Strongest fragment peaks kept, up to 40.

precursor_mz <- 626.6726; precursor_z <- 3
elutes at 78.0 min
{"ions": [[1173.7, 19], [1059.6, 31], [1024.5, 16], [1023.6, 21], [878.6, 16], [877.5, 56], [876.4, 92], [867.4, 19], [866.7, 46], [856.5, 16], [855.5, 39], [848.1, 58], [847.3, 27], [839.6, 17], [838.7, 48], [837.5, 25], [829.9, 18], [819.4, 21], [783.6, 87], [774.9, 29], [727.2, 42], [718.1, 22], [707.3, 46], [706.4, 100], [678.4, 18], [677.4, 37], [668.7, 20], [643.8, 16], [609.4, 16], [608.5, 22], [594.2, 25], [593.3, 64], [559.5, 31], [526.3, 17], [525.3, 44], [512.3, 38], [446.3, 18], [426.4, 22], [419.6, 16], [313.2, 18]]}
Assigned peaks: y4+ = 446.3; y5+ = 593.3; y6+ = 706.4; y7+ = 819.4; y8+ = 876.4; y9+ = 1023.6; y9++ = 512.3; y12++ = 677.4; y13++ = 727.2; y14++ = 783.6; y15++ = 847.3; b3+ = 313.2; b4+ = 426.4; b5+ = 525.3; b8+ = 855.5; b10+ = 1059.6; b12++ = 643.8; b16++ = 866.7; y13-H2O++ = 718.1; y14-NH3++ or y14-H2O++ = 774.9; b5+ M+1 = 526.3; y5+ M+1 = 594.2; y6+ M+1 = 707.3; b8+ M+1 = 856.5; y8+ M+1 = 877.5; y9+ M+1 = 1024.5
Possible sequences:
- ALQLVDNTFGLLM[Oxidation]EGLK: firm
Chemical formula: C84H140N20O26S
Error: -0.5 ppm
Observed mass: 1876.996 Da

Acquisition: Protease for the digest: trypsin. Note that the data were acquired on LTQ Orbitrap Velos with CID fragmentation. Low-resolution MS/MS; allow 0.5 m/z on fragment masses.